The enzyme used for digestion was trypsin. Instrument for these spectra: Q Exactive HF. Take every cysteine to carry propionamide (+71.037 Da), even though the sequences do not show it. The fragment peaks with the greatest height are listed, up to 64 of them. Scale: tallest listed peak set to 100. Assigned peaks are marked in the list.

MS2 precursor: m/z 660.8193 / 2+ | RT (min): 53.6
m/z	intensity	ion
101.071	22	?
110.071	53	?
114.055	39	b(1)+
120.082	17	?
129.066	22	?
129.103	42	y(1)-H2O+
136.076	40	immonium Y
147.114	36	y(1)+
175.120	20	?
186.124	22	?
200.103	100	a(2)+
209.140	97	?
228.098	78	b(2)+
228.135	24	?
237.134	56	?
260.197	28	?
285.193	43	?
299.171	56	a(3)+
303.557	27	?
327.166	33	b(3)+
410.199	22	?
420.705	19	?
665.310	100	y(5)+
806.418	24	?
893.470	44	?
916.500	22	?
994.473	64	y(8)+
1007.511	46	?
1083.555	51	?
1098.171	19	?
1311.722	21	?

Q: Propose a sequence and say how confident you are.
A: [+42.0106]-ANVDTLPEYEK (confidence 99%)

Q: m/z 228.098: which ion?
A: You are looking at b(2)+ at m/z 228.098, which corresponds to the first 2 residues (AN), charge 1+.

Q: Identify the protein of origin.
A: 1-phosphatidylinositol 4,5-bisphosphate phosphodiesterase gamma (PLCG2, A0AAA9S613), residues 60 to 70.